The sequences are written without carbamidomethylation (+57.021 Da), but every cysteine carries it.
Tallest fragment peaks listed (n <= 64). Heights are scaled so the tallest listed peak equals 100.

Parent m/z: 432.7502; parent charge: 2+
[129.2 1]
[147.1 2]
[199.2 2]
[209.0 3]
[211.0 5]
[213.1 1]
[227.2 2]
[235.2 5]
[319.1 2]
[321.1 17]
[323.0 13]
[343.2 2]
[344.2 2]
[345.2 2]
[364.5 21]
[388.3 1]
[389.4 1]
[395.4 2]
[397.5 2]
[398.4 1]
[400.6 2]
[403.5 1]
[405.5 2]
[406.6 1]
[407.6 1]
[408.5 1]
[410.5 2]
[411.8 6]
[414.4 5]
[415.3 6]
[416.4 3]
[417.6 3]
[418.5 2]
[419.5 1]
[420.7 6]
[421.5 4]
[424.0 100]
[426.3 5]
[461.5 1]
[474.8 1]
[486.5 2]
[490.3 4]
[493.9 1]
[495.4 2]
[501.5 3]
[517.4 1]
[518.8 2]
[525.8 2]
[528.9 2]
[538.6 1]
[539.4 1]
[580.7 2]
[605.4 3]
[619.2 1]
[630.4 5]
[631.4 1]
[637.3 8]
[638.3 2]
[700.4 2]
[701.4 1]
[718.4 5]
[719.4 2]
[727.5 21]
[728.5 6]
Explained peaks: y1 147.1; y5 501.5; y6 630.4; y7 727.5; y7²⁺ 364.5; b2 235.2; b6 605.4; b7 718.4; b7-H2O 700.4; parent-H2O²⁺ 424.0; y6 M+1 631.4; b7-H2O M+1 701.4; b7 M+1 719.4; y7 M+1 728.5
Call: HPEVAAIK
Conf.: medium, 80%
Other candidates: HPLEIQK [very low, 15%]
The evidence is split between these peptides.
Observed mass: 863.486 Da

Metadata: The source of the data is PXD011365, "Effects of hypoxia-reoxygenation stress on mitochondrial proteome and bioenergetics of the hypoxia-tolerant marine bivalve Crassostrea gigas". Sample organism: Magallana gigas. Sample conditions: material: gill mitochondria; extract: phosphoprotein-enriched mitochondrial proteins. Digest: trypsin. Fragment masses are of low resolution, good to about 0.5 m/z.